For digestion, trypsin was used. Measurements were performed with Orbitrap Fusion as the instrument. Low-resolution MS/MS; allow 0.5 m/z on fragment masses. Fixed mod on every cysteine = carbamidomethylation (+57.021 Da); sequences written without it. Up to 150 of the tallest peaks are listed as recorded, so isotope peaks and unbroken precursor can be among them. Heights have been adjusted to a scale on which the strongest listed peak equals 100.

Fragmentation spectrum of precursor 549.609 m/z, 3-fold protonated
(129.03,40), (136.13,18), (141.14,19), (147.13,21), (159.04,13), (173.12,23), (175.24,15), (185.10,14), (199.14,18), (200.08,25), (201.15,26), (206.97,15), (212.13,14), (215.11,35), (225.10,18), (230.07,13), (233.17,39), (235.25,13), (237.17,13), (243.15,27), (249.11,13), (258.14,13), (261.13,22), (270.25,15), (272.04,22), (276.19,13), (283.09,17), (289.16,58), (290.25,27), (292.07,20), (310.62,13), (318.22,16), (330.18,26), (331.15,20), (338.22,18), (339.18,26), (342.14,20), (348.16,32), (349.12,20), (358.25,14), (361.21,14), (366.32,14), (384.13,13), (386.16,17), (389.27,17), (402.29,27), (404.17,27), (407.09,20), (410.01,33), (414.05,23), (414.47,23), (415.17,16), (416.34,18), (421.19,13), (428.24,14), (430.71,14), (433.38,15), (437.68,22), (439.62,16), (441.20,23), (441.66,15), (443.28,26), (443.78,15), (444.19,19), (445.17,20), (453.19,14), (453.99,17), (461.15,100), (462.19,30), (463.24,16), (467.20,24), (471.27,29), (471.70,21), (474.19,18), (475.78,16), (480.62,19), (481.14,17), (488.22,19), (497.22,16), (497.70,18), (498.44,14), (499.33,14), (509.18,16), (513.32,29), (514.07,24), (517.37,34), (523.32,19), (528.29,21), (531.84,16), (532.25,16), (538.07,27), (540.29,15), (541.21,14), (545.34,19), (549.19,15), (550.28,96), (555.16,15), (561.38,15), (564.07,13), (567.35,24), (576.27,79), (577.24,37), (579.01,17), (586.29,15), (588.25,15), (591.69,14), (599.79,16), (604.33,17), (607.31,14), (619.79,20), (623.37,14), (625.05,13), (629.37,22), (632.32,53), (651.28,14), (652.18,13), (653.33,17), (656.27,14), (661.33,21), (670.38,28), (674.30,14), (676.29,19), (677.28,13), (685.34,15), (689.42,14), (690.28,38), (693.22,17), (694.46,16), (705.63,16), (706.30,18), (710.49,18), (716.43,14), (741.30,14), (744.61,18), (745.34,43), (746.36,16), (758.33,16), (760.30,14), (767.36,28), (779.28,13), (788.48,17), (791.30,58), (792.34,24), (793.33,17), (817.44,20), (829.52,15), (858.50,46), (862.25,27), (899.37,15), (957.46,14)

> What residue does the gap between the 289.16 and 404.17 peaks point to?
Taking the difference yields 115.01, in agreement with aspartate (D), residue mass 115.03.

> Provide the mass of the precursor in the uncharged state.
Take the m/z, subtract 1.00728, multiply what remains by 3, and you get 1645.805 Da.

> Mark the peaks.
289.16 y2
404.17 y3
461.15 y4
576.27 y5
690.28 y6
791.30 y7
862.25 y8
261.13 b2
348.16 b3
957.46 b10
243.15 b2-H2O
330.18 b3-H2O
670.38 b7-H2O
233.17 a2
462.19 y4 iso1
577.24 y5 iso1
792.34 y7 iso1

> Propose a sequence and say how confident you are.
1) IFSLLGGPATNDGDNR (very high)

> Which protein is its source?
Phycobilisome linker polypeptide (Tery_0999, Q117E7), residues 181 to 196.

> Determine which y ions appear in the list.
y2, y3, y4, y5, y6, y7 and y8.